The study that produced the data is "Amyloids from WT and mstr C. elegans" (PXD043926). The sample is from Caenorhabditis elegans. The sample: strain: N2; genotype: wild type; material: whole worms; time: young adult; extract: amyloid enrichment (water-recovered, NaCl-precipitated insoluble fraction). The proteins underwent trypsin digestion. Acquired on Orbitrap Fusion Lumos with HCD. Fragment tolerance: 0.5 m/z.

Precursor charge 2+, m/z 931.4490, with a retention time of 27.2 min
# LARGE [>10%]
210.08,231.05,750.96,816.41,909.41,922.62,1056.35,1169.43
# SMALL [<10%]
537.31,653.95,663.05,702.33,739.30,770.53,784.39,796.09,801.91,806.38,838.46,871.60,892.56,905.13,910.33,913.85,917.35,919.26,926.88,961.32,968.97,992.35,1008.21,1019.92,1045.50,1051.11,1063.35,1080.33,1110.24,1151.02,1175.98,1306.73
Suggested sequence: TEMPPHLFAVSDQAYR (prob. 0.99)
Mods: none; Molecular formula: C83H124N22O25S; Precursor error: +0.3 ppm; Matched intensity: 57%; Cleavages seen: 10 of 15; Protein: Myosin-1 (myo-1, P02567); Species: Caenorhabditis elegans; Neutral mass: 1860.883 Da
Assignments:
b2+	231.05
y4+	537.31
y11++	653.95
y12++	702.33
y6+	739.30
y13++	750.96
b7+	806.38
y14++	816.41
y7+	838.46
y8+	909.41
y8+ isotope	910.33
precursor-H2O++	922.62
y9+	1056.35
y10+	1169.43
y11+	1306.73